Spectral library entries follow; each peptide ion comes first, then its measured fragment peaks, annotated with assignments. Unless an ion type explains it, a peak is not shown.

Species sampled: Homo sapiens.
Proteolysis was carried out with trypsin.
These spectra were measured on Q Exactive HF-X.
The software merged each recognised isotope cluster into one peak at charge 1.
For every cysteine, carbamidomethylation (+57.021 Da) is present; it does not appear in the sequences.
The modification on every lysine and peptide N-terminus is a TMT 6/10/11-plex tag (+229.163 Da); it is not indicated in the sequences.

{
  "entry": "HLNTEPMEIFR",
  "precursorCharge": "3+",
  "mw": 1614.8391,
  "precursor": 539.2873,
  "mz_values": [102.06,110.07,120.08,158.09,175.12,184.12,230.17,240.66,305.16,322.19,339.24,358.14,367.23,435.27,471.23,480.31,564.32,566.36,594.36,677.40,695.36,695.41,792.41],
  "intensity_values": [38,12,12,7,25,6,100,5,13,9,17,24,93,14,7,30,19,13,71,41,26,14,26],
  "ion": ["imm(E)","imm(H)","imm(F)","y1-NH3","y1","b1^2","cleaved tag","b2^2","y2-NH3","y2","a1","EPM internal","b1","y3","PMEI internal","b2","y4","a3","b3","b4-H2O","y5","b4","y6"]
}
ID confidence: 0.99

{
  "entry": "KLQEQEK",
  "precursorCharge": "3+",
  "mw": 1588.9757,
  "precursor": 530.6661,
  "mz_values": [101.07,230.17,376.28,505.32,559.43,587.43,616.35,633.38,672.52,700.51,762.42,800.58,828.57,890.48,929.62,957.62,1003.57,1085.67,1186.72,1214.71,1589.99],
  "intensity_values": [2,53,13,7,12,11,2,6,7,7,6,7,11,2,9,11,5,7,4,6,100],
  "ion": ["imm(Q)","cleaved tag","y1","y2","a1","b1","y3-NH3","y3","a2","b2","y4","a3","b3","y5","a4","b4","y6","b5","a6","b6","parent"]
}
ID confidence: 0.99

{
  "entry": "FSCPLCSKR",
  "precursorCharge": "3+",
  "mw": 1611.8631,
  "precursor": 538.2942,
  "mz_values": [112.09,120.08,133.04,158.09,175.12,230.17,377.24,464.27,596.31,602.39,624.30,762.41,989.58,1149.61,1236.64,1612.88],
  "intensity_values": [4,11,9,5,26,100,7,7,6,6,23,7,12,4,12,54],
  "ion": ["imm(R-NH3)","imm(F)","imm(C(cam))","y1-NH3","y1","cleaved tag","b1","b2","a3","y3-NH3","b3","y4-NH3","y6","y7","y8","parent"]
}
ID confidence: 0.95

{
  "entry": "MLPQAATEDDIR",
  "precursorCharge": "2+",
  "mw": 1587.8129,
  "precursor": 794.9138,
  "mz_values": [101.07,112.09,158.09,175.12,226.12,230.17,231.10,271.18,288.20,297.16,333.22,361.21,368.19,386.20,403.23,446.30,461.15,474.30,518.26,671.41,699.41,770.45,819.39,841.48,890.42,1018.48],
  "intensity_values": [1,2,5,29,7,53,2,6,100,7,21,60,4,1,11,11,1,30,4,2,10,2,3,1,1,2],
  "ion": ["imm(Q)","imm(R-NH3)","y1-NH3","y1","PQ internal","cleaved tag","TE internal","y2-NH3","y2","PQA internal","a1","b1","PQAA internal","y3-NH3","y3","a2","TEDD internal","b2","y4","a4","b4","b5","y7","b6","y8","y9"]
}
ID confidence: 0.99

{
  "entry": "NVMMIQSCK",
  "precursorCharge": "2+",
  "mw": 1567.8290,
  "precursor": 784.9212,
  "mz_values": [101.07,230.17,316.22,344.21,376.28,415.29,443.28,536.31,546.33,574.32,623.34,677.37,705.36,734.37,751.40,818.45,864.48,946.51,995.52,1033.54],
  "intensity_values": [5,100,9,48,23,23,30,12,3,37,23,5,34,5,20,8,6,4,4,4],
  "ion": ["imm(Q)","cleaved tag","a1","b1","y1","a2","b2","y2","a3","b3","y3","a4","b4","y4-NH3","y4","b5","y5","b6","y6","b7"]
}
ID confidence: 0.99